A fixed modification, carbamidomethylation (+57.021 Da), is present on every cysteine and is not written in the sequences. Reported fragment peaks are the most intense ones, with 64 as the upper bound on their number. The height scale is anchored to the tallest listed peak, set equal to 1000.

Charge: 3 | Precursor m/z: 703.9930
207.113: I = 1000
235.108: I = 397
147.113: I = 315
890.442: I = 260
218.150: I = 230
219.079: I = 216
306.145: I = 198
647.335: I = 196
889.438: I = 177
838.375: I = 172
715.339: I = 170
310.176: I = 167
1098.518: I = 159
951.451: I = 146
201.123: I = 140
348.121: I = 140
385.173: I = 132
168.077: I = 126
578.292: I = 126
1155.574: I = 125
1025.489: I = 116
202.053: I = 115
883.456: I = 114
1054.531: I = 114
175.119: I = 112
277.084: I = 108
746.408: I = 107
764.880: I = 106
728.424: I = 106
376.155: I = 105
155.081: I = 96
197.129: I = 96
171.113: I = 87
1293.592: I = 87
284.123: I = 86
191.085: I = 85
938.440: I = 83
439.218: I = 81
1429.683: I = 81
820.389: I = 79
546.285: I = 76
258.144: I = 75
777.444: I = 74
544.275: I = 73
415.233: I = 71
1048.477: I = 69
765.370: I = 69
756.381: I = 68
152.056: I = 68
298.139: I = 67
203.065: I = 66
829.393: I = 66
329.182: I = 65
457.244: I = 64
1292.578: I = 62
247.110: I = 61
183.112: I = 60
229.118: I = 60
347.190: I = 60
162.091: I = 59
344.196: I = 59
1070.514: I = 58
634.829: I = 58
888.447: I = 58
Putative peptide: no reliable match
Precursor neutral mass: 2108.957 Da

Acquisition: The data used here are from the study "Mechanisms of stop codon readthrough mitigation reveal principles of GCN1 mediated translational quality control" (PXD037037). Organisms in this study: Caenorhabditis elegans and Homo sapiens. Protease: trypsin. Tandem mass spectra were obtained on Q Exactive HF by means of HCD fragmentation.